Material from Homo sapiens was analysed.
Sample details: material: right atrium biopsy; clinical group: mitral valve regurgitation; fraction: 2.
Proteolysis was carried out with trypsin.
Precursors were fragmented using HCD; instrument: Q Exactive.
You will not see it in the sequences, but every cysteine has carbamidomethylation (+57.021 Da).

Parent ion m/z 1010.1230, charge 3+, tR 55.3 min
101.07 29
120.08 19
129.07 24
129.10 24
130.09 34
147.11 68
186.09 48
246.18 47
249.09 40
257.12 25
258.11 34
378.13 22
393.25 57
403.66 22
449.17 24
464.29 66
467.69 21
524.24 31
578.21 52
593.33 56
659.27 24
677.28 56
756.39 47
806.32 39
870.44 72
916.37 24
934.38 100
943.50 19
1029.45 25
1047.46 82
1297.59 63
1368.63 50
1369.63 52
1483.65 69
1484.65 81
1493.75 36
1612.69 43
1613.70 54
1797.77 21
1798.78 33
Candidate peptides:
#1 M(ox)TEAEVEQLLAGQEDAN(-nh3)GCINYEAFVK - more likely than not
Precursor neutral mass: 3027.347 Da
Matched peaks:
m/z 147.11: y1+ +K
m/z 246.18: y2+ +V
m/z 393.25: y3+ +F
m/z 464.29: y4+ +A
m/z 593.33: y5+ +E
m/z 756.39: y6+ +Y
m/z 870.44: y7+ +N
m/z 1297.59: y11+
m/z 1368.63: y12+ +A
m/z 1483.65: y13+ +D
m/z 1612.69: y14+ +E
m/z 1797.77: y16+ +GQ
m/z 249.09: b2+ +M(ox)T
m/z 378.13: b3+ +E
m/z 449.17: b4+ +A
m/z 578.21: b5+ +E
m/z 677.28: b6+ +V
m/z 806.32: b7+ +E
m/z 934.38: b8+ +Q
m/z 1047.46: b9+ +L
m/z 129.10: y1-H2O+
m/z 130.09: y1-NH3+
m/z 659.27: b6-H2O+
m/z 916.37: b8-H2O+
m/z 1029.45: b9-H2O+
m/z 129.07: internal-AG
m/z 186.09: internal-GQ
m/z 257.12: internal-AGQ
m/z 258.11: internal-EQ
m/z 101.07: Q immonium
m/z 120.08: F immonium
m/z 1369.63: y12+ 13C
m/z 1484.65: y13+ 13C
m/z 1613.70: y14+ 13C
m/z 1798.78: y16+ 13C